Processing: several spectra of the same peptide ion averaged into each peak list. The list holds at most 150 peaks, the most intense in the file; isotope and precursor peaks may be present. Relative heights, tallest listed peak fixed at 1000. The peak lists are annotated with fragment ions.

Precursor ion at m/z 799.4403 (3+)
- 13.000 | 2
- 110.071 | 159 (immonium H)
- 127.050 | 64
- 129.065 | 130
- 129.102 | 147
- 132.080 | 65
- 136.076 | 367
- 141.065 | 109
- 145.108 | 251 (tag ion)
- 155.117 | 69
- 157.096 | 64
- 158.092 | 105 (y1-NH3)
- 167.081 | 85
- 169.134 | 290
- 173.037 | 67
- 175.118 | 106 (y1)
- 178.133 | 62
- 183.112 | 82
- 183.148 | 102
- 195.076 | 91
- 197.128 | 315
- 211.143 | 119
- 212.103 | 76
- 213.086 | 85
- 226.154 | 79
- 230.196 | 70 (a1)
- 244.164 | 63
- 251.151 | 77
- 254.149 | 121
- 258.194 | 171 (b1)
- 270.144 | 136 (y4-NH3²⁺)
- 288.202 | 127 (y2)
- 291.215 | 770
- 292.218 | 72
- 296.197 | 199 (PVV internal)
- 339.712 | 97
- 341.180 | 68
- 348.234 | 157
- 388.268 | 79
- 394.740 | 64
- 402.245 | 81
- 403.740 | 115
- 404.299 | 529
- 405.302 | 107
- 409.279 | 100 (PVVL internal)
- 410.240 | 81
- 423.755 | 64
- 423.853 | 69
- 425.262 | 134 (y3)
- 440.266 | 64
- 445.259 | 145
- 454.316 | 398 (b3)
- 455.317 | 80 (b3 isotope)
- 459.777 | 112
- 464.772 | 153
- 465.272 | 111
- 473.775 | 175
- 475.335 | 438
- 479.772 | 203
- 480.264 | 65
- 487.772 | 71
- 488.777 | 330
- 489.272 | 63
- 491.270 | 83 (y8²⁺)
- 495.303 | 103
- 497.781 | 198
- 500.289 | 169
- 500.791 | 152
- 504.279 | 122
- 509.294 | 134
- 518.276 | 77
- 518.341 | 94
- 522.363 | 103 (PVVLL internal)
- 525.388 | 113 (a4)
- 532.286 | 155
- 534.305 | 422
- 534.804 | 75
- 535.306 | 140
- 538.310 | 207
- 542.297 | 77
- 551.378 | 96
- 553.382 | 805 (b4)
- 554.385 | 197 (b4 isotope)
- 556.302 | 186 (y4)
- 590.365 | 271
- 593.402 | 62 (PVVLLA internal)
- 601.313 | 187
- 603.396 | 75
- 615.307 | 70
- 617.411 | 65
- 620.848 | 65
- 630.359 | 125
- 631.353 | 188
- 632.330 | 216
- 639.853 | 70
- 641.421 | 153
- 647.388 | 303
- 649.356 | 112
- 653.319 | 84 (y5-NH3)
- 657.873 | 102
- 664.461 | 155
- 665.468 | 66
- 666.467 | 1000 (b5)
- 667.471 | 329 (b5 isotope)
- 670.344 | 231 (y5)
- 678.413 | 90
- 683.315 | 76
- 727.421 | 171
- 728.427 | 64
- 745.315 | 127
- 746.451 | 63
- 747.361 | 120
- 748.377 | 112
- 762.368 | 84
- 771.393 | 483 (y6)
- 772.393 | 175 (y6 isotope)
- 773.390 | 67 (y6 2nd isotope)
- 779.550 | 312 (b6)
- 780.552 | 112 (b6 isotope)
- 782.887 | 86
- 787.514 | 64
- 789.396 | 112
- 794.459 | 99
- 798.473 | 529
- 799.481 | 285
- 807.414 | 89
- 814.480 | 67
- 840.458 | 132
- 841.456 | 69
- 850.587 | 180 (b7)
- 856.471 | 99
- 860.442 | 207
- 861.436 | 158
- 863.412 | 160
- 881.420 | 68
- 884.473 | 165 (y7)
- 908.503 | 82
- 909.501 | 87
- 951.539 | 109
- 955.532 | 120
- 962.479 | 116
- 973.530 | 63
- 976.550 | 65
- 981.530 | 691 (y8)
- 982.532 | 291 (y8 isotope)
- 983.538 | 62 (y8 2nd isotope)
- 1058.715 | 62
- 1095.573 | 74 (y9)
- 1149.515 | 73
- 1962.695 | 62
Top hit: (itraq4)-IPVVLLAC(cam)GSFNPITNMHLR
Confidence in the match: 99%
Mods: an iTRAQ 4-plex tag on the N-terminus and carbamidomethylation on C8
Theoretical neutral mass: 2395.2990 Da
Explained intensity: 34%
Stretches of unproven order: P2-V3, C8-F11

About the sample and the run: Taxonomy: Plasmodium falciparum. Fragmentation | HCD.